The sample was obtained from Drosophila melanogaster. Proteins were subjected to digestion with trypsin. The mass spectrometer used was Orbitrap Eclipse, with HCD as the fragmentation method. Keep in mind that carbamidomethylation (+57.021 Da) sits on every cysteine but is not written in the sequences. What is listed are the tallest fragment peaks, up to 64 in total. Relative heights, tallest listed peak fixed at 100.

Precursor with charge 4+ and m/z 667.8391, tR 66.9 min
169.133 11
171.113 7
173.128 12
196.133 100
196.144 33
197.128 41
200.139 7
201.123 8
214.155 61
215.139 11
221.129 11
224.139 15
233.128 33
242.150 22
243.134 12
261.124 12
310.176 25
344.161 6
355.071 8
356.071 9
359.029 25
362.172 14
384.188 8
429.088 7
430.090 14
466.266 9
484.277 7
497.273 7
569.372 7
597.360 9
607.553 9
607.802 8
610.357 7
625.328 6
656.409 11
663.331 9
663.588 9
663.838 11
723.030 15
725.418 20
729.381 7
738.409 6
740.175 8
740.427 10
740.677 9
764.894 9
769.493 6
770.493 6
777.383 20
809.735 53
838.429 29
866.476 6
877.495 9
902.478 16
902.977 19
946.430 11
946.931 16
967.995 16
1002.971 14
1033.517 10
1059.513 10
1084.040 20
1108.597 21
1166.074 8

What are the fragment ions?
310.176 -> y2, 729.381 -> y11(2+), 764.894 -> y12(2+), 838.429 -> y13(2+), 902.478 -> y14(2+), 967.995 -> y15(2+), 1033.517 -> y16(2+), 1084.040 -> y17(2+), 723.030 -> y17(3+), 777.383 -> y18(3+), 809.735 -> y19(3+), 607.553 -> y19(4+), 242.150 -> b2, 224.139 -> b2-H2O, 214.155 -> a2, 663.331 -> precursor-H2O(4+), 663.588 -> precursor-NH3(4+), 344.161 -> int PYT-H2O, 362.172 -> int PYT, 607.802 -> y19(4+) iso1, 663.838 -> precursor-NH3(4+) iso1, 902.977 -> y14(2+) iso1

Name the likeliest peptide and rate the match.
- QIPYTMMKFACFERTVELLYK, 0.99